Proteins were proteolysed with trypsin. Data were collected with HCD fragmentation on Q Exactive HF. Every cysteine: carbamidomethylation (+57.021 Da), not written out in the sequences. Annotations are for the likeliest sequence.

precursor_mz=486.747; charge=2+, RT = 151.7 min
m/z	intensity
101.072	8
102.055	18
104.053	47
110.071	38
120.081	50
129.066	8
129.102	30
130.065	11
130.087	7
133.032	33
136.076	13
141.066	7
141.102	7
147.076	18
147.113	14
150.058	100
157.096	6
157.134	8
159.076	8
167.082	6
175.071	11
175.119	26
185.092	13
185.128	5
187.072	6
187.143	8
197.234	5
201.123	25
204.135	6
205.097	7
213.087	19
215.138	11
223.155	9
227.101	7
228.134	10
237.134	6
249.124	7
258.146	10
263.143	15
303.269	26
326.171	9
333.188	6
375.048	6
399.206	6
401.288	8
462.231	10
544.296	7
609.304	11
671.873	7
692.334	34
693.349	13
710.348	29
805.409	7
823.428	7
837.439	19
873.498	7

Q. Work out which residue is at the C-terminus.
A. M (methionine).

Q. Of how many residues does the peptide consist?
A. The peptide is 8 residues long.

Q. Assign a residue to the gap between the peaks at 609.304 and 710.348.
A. A gap of 101.044 fits threonine (T), residue mass 101.048.

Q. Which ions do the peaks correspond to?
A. [(150.058, "y1 +M"), (263.143, "y2 +L"), (333.188, "b3 +KGF"), (462.231, "b4 +E"), (609.304, "b5 +F"), (710.348, "b6 +T"), (823.428, "b7 +L"), (692.334, "b6-H2O"), (805.409, "b7-H2O"), (102.055, "imm E"), (104.053, "imm M"), (120.081, "imm F")]

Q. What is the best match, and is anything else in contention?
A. KGFEFTLM
Certainty: 0.98
Alternatives: none in contention

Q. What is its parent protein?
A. Septin-2 (SEPTIN2, Q15019), residues 34 to 41.

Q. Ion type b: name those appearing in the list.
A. b3, b4, b5, b6 and b7.

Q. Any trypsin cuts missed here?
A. Cleavage did not occur after K1; the total is 1.

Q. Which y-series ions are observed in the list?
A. y1 and y2.